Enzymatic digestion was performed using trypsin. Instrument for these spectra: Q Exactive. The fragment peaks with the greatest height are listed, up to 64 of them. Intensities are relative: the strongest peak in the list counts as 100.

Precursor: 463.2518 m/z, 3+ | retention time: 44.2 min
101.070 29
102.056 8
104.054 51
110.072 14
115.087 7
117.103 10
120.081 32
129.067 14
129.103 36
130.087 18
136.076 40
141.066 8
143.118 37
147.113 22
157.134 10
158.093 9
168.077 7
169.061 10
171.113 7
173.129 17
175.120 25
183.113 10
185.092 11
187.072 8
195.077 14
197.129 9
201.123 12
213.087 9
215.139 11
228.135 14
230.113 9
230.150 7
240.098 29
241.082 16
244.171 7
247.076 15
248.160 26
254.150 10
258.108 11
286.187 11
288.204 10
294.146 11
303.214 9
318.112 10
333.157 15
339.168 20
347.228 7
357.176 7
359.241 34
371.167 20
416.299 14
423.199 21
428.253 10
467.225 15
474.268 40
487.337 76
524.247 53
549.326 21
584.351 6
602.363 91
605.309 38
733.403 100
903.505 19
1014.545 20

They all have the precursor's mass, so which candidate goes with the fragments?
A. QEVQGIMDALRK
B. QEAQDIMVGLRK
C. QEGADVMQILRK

Answer: A
Totals of matched b and y ions: 10 for A, 4 for B and 4 for C.

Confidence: near certain, 99%
Fragment annotation: 733.403 (y(6)+) | 602.363 (y(5)+) | 487.337 (y(4)+) | 524.247 (b(5)-H2O+) | 104.054 (immonium M) | 143.118 (int. GI-CO) | 129.103 (y(1)-H2O+) | 101.070 (a(1)+) | 240.098 (b(2)-H2O+) | 147.113 (y(1)+) | 339.168 (b(3)-H2O+) | 1014.545 (y(9)-NH3+) | 903.505 (y(8)+) | 130.087 (y(1)-NH3+) | 241.082 (b(2)-NH3+) | 247.076 (int. MD) | 467.225 (b(4)-H2O+) | 416.299 (y(3)+) | 228.135 (int. VQ) | 286.187 (y(2)-NH3+) | 258.108 (b(2)+) | 318.112 (int. MDA) | 230.113 (a(2)+) | 303.214 (y(2)+) | 102.056 (immonium E) | 187.072 (int. DA) | 171.113 (int. GI) | 244.171 (y(4)++) | 357.176 (b(3)+) | 584.351 (y(5)-H2O+)